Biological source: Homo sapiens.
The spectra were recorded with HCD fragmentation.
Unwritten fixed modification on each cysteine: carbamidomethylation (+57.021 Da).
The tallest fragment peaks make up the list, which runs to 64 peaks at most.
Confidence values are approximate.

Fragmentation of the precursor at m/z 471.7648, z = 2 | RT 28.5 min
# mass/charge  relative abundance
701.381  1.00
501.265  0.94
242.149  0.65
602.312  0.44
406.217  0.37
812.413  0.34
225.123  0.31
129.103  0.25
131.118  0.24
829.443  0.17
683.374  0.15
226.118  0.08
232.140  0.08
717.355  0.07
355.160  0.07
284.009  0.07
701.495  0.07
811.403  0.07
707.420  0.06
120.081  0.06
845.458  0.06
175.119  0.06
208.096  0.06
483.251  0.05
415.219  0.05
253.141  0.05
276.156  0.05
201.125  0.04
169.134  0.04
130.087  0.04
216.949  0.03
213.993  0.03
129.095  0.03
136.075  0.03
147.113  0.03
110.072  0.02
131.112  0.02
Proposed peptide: IQVTPQEK
Certainty: near certain, 99%
PTMs: none | Molecular formula: C41H71N11O14 | Calculated mass: 941.5182 Da | Error: -3.3 ppm | Order not shown by the fragments: P5-Q6
Peak labels:
ion	m/z
y1-H2O+	129.10
y1-NH3+	130.09
y1+	147.11
internal VT	201.13
b2-NH3+	225.12
internal PQ	226.12
b2+	242.15
y2+	276.16
internal PQE	355.16
y7-H2O++	406.22
y7++	415.22
y4-H2O+	483.25
y4+	501.27
y5+	602.31
y6-H2O+	683.37
y6+	701.38
y7-NH3+	812.41
y7+	829.44